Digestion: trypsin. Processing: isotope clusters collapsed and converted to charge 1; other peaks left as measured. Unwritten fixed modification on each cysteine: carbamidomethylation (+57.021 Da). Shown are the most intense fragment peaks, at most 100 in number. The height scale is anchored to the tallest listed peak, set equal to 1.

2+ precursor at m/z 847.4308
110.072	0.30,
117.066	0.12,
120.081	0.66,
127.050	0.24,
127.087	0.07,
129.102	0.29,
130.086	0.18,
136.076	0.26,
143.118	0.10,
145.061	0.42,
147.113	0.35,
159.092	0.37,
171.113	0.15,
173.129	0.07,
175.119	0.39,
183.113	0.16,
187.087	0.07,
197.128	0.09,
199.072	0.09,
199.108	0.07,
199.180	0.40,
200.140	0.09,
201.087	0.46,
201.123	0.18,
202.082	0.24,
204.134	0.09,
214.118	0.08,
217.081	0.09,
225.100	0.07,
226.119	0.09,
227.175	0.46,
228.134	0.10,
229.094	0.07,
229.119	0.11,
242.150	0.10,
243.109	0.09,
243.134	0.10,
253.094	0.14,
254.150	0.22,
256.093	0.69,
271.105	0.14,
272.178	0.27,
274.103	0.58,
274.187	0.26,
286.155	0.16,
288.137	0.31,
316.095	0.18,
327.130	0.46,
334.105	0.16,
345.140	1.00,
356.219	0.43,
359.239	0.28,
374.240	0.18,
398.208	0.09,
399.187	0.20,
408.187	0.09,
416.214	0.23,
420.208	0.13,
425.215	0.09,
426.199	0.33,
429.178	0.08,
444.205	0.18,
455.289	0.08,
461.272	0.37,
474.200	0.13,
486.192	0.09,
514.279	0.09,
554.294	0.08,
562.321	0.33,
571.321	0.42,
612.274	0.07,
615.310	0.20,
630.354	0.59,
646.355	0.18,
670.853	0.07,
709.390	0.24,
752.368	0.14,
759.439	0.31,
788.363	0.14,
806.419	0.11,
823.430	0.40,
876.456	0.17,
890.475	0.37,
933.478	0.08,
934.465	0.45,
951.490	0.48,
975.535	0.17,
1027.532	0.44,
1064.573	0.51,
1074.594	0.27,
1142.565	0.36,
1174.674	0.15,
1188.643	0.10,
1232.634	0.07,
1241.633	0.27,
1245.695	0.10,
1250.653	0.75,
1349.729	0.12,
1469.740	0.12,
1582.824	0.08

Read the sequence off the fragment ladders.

At charge 2+, a precursor m/z of 847.4308 gives a neutral mass of 1692.847 Da.

The y series is read from the C-terminus and starts from water plus a proton (19.018):
y1 147.113: +128.095 = K
y3 374.240: +227.127 = perhaps A + R, or L/I + N, or Q + V (order unknown)
y4 461.272: +87.032 = S
y5 562.321: +101.049 = T
y6 709.390: +147.069 = F
y7 823.430: +114.040 = N
y8 951.490: +128.060 = Q
y9 1064.573: +113.083 = L/I
y10 1250.653: +186.080 = W
y11 1349.729: +99.076 = V
The gap from the last y ion to the whole peptide (MH+) is 344.13, which corresponds to a gap, left open

The b ions, taken from the N-terminus, build up from a proton (1.007):
b2 145.061: +144.054 = perhaps G + S (order unknown)
b3 274.103: +129.042 = E
b4 345.140: +71.037 = A
b5 444.205: +99.065 = V

Together the steps give [144.054]EAVWLQNFTS[227.127]K, with each open stretch written as its mass. L is written for L/I.

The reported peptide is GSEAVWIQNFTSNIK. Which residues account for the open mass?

144.054: GS, 144.053 by calculation
227.127: NI, 227.127 by calculation
The whole peptide comes to 1692.847 Da, against 1692.847 measured.

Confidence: very high
Ion assignments:
ion	m/z
b4	345.14
y10	1250.65
b3-18	256.09
Imm-F	120.08
b3	274.10
y9	1064.57
y8	951.49
internal EA	201.09
b4-18	327.13
y8-17	934.47
b2	145.06
y7	823.43
y4	461.27
Imm-W	159.09
y1	147.11
b5-18	426.20
y5	562.32
y1-18	129.10
b2-18	127.05
y6	709.39
internal SN	202.08
a5	416.21
y1-17	130.09
y3	374.24
b5	444.21
internal VW	286.16
internal AV	171.11
y11	1349.73
a2	117.07
internal AV-28	143.12
internal IQ	242.15
internal NI	228.13
internal SE-18	199.07
internal QN	243.11
internal SE	217.08
internal NI-28	200.14
y8-18	933.48
y10-18	1232.63
b6-18	612.27